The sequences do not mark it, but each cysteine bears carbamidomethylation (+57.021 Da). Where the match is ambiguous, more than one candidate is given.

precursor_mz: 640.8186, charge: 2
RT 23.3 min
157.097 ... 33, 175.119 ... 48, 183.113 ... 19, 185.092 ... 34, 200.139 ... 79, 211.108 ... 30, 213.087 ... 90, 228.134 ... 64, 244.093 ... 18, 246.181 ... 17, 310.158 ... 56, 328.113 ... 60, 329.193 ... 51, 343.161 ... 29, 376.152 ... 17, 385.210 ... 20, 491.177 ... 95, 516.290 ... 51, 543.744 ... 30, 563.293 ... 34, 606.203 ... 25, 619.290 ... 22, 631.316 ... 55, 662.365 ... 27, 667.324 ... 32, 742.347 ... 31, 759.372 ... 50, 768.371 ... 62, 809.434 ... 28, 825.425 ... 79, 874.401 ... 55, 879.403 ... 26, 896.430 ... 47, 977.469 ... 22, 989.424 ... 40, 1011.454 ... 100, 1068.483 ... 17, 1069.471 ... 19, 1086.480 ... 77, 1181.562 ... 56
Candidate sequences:
* VGLDQTCNFVK, 99%
Elemental formula: C55H89N15O18S
Precursor mass error: -0.3 ppm
Explained intensity: 22%
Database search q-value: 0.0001
Ions assigned:
- 157.097: b2
- 246.181: y2
- 385.210: b4
- 667.324: y5
- 768.371: y6
- 879.403: y7-NH3
- 896.430: y7
- 1011.454: y8
- 1181.562: y10

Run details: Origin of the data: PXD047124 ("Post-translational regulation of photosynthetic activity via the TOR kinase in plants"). The sample was prepared from Nicotiana benthamiana. Recorded for this sample: material: leaf; treatment: biotin labelling; extract: streptavidin enrichment of biotinylated proteins. Protease: trypsin. Which instrument and fragmentation? Q Exactive and HCD.